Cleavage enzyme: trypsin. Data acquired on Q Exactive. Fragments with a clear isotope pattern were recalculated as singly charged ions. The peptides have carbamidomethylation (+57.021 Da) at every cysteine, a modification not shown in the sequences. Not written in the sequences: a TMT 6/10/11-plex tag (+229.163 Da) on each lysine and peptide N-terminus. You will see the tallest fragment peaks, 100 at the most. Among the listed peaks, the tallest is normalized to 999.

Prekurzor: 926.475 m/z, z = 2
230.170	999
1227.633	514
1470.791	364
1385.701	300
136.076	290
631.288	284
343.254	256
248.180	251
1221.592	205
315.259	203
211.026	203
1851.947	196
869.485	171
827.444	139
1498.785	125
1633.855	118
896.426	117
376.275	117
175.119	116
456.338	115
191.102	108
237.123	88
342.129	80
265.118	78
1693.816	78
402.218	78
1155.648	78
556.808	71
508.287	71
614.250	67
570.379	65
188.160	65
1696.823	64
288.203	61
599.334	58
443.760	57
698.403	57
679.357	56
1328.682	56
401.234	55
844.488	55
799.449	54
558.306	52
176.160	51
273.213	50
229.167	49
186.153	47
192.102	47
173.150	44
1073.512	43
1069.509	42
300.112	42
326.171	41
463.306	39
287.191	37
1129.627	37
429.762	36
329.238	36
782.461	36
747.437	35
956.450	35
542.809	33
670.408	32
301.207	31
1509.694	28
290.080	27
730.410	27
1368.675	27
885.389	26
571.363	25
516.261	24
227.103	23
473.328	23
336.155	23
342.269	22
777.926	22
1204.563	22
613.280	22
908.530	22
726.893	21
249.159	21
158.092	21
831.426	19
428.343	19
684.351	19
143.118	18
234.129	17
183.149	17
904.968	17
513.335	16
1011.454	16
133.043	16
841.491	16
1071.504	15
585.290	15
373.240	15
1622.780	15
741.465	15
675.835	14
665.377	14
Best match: ILNCRPEDTGIYTA (0.99)
Chemical formula: C77[13C]4H131N20[15N]O26S
Theoretical neutral mass: 1850.9399 Da
Intensity explained: 50%
Order taken from the database: R5-E7, T13-A14
Fragment annotation: y2 (191.102); y13 (1509.694); b1 (343.254); b2 (456.338); b3 (570.379); b4 (730.410); b7++ (556.808); b8 (1227.633); b9 (1328.682); b10 (1385.701); b11 (1498.785); b12++ (831.426); y3-H2O (336.155); b5-NH3 (869.485); b10-NH3 (1368.675); b10-H2O++ (684.351); a1 (315.259); a2 (428.343); a11 (1470.791); precursor (1851.947); internal-PED (342.129); internal-PEDTGI (613.280); imm. C(cam) (133.043); imm. Y (136.076); whole tag (230.170)